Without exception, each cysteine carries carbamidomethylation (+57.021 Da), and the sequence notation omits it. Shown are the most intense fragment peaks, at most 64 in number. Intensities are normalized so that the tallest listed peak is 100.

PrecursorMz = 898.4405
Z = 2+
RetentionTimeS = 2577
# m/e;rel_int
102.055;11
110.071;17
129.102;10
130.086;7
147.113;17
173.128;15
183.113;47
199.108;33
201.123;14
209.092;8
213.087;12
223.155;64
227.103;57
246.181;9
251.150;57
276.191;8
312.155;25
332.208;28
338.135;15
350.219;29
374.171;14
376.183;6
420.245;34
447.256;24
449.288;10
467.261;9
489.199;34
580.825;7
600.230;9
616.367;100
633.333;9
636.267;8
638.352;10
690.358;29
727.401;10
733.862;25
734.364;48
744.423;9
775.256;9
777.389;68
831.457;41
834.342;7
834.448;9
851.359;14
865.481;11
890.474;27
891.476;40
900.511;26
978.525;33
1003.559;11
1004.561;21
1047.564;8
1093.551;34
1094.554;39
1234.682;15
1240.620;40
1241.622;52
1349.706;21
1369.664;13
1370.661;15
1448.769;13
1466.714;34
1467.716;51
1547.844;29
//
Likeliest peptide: VTEPEFDFSQPVSSVK
Est. probability: 99%
Modified residues: none; Molecular formula: C81H122N18O28; Theoretical neutral mass: 1794.8676 Da; Share of listed intensity explained: 48%; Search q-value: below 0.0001; Measured neutral mass: 1794.866 Da
What each peak is: Imm-E = 102.055; y1-H2O = 129.102; y1-NH3 = 130.086; y1 = 147.113; a2 = 173.128; b2-H2O = 183.113; b2 = 201.123; y2 = 246.181; b3-H2O = 312.155; internal PEF = 374.171; y4 = 420.245; internal PEFD = 489.199; y6 = 616.367; internal PEFDF = 636.267; y7-NH3 = 727.401; y13²⁺ = 733.862; y7 = 744.423; y8 = 831.457; y9 = 978.525; y10 = 1093.551; y10+i = 1094.554; y11 = 1240.620; y11+i = 1241.622; y12 = 1369.664; y12+i = 1370.661; y13 = 1466.714; y13+i = 1467.716

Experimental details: The sample was sourced from Prevotella intermedia ATCC 25611 = DSM 20706. Digestion: trypsin. The spectra were recorded on Orbitrap Fusion Lumos.